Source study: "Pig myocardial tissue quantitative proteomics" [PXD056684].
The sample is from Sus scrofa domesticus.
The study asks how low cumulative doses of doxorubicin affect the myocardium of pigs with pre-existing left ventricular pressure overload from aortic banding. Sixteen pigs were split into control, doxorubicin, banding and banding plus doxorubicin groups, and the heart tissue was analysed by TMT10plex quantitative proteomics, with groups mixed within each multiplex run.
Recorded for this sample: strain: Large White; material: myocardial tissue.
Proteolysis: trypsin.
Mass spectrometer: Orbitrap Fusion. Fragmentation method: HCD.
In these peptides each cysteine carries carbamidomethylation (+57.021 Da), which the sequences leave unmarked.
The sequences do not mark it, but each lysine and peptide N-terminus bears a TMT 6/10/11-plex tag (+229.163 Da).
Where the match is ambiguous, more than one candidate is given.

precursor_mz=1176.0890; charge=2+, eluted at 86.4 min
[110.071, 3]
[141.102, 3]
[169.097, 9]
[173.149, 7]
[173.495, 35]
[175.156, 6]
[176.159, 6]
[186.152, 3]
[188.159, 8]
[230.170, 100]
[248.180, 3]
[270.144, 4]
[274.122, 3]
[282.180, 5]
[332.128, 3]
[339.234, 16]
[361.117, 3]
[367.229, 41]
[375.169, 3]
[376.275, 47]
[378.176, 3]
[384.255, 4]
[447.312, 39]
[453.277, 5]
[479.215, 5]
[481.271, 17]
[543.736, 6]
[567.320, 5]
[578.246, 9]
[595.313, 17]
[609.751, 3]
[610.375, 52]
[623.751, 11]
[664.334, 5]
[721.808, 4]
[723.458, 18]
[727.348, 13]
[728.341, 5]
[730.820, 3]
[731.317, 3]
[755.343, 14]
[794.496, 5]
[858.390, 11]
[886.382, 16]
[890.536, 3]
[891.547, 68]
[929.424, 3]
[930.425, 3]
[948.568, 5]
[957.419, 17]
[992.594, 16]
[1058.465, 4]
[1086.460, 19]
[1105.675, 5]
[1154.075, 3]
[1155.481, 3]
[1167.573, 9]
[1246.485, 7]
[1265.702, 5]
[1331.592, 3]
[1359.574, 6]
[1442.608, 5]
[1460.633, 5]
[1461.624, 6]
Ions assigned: y1 = 376.275, y2 = 447.312, y3 = 610.375, y4 = 723.458, y5 = 794.496, y6 = 891.547, y7 = 992.594, y8 = 1105.675, y9 = 1265.702, b1 = 367.229, b2 = 481.271, b3 = 595.313, b4 = 755.343, b5 = 886.382, b6 = 957.419, b7 = 1086.460, b8 = 1246.485, b8(2+) = 623.751, b9 = 1359.574, b10 = 1460.633, b10(2+) = 730.820, b10-18 = 1442.608, b10-18(2+) = 721.808, a1 = 339.234, a2 = 453.277, a3 = 567.320, a4 = 727.348, a5 = 858.390, a6 = 929.424, a7 = 1058.465, prec-17(2+) = 1167.573, PA-28 internal = 141.102, PA internal = 169.097, TPA internal = 270.144, CL internal = 274.122, PAI internal = 282.180, MAE internal = 332.128, AEC internal = 361.117, CLT internal = 375.169, immonium H = 110.071, cleaved tag = 230.170, b10(2+) 13C = 731.317, b10 13C = 1461.624
Best candidate: HNNCMAECLTPAIYAK
Match confidence: very strong, 99%
PTMs: only the fixed ones; Theoretical neutral mass: 2350.1638 Da; Error: -0.1 ppm; Share of listed intensity explained: 84%; Bond coverage: 15 of 15; Observed mass: 2350.163 Da